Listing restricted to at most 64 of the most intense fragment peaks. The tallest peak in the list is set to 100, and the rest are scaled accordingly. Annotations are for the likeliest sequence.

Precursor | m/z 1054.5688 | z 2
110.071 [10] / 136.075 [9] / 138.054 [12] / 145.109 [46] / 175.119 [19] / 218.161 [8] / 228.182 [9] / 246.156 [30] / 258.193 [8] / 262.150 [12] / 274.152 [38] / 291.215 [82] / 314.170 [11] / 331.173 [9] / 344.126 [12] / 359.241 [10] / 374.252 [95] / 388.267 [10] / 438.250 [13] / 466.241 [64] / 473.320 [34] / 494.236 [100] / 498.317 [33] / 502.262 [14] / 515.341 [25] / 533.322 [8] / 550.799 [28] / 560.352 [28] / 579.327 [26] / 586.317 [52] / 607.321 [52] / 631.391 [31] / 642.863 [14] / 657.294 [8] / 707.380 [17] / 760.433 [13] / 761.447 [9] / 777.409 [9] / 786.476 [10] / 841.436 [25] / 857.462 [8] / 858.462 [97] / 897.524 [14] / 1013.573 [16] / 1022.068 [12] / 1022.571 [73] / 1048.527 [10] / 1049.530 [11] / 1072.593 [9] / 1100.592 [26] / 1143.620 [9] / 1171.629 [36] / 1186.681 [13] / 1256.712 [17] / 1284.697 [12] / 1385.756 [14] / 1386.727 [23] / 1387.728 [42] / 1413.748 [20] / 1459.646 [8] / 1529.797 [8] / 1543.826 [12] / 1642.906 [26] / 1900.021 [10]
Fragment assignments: 291.215: y1 +K[+144.1021], 438.250: y2 +M[+15.9949], 246.156: b1 +[+144.1021]-T, 359.241: b2 +I, 515.341: b3 +R, 858.462: b6 +PMD, 1100.592: b8 +IE, 550.799: b8^2, 1171.629: b9 +A, 586.317: b9^2, 1284.697: b10 +I, 642.863: b10^2, 1413.748: b11 +E, 707.380: b11^2, 374.252: y2-64, 473.320: y3-64, 560.352: y4-64, 607.321: y4-17, 631.391: y5-64, 760.433: y6-64, 1186.681: y10-64, 1529.797: y13-64, 498.317: b3-17, 841.436: b6-17, 777.409: b13-18^2, 218.161: a1, 1072.593: a8, 1256.712: a10, 1385.756: a11, 1022.571: p-64^2, 314.170: int IEA, 344.126: int PMD, 657.294: int PMDIEA, 145.109: intact tag
Likeliest peptide: [+144.1021]-TIRPMDIEAIEASVM[+15.9949]K[+144.1021]
Est. probability: 99%
Chemical formula: C85[13C]6H158N22[15N]2O28S2
Theoretical neutral mass: 2107.1261 Da
Precursor error: -1.4 ppm
Explained intensity: 64%
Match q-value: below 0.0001
Organism: Mus musculus
Neutral mass: 2107.123 Da

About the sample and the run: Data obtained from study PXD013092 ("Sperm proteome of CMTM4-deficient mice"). Taxon: Mus musculus. Proteins were digested with trypsin. MS used: Q Exactive.